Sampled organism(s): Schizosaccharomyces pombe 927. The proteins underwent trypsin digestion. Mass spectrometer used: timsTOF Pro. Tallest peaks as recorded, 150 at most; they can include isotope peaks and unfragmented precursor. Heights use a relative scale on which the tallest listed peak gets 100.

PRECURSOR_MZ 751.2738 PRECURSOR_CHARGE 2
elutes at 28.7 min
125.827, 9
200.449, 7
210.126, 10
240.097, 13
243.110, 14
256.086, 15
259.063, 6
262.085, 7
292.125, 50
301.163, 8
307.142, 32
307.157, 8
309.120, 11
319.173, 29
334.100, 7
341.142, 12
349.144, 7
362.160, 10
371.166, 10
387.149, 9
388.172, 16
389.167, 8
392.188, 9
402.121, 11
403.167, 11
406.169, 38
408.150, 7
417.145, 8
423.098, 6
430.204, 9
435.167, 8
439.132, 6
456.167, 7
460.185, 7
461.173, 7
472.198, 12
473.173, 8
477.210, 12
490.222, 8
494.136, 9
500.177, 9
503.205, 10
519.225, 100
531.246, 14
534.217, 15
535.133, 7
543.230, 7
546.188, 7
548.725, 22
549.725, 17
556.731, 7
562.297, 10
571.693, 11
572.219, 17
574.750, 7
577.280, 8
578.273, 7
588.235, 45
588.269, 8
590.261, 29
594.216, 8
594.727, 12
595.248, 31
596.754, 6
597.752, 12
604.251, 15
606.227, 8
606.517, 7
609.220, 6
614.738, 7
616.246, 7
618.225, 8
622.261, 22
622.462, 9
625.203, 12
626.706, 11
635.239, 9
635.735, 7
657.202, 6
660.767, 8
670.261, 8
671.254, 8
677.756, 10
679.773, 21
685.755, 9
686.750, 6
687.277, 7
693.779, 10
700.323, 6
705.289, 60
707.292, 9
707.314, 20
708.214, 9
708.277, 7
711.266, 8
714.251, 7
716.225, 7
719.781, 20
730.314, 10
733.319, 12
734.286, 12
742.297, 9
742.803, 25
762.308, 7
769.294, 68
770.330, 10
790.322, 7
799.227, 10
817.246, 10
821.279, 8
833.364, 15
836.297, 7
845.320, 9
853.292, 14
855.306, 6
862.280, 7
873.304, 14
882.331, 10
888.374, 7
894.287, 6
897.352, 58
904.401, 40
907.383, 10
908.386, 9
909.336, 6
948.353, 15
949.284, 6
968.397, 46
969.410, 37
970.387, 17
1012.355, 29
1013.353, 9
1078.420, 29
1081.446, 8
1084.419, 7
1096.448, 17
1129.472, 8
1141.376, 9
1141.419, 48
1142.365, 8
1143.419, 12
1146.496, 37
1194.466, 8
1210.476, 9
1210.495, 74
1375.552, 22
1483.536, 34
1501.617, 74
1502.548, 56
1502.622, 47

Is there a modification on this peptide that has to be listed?
Yes, the peptide has carbamidomethylation on C5, oxidation on M6 and carbamidomethylation on C11.

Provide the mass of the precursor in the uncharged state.
1500.533 Da, which is the difference m/z − 1.00728 multiplied by 2.

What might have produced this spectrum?
MTQEC[Carbamidomethyl]M[Oxidation]DAPDC[Carbamidomethyl]K
Posterior probability: 0.99

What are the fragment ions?
307.142: y(2)
473.173: b(4)-NH3
519.225: y(4)
590.261: y(5)
635.239: y(10)++
635.735: y(10)++ 13C
685.755: y(11)++
687.277: y(6)-H2O
705.289: y(6)
894.287: b(7)-H2O
948.353: y(8)-CH4SO
1012.355: y(8)
1013.353: y(8) 13C

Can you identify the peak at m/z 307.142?
m/z: 307.142 | Ion: y(2) | Description: the last 2 residues (CK), charge 1+

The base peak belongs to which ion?
m/z 519.225 represents y(4), namely the last 4 residues (PDCK), charge 1+.

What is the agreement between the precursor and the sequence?
We calculate m/z 751.2749, so the error is -1.5 ppm.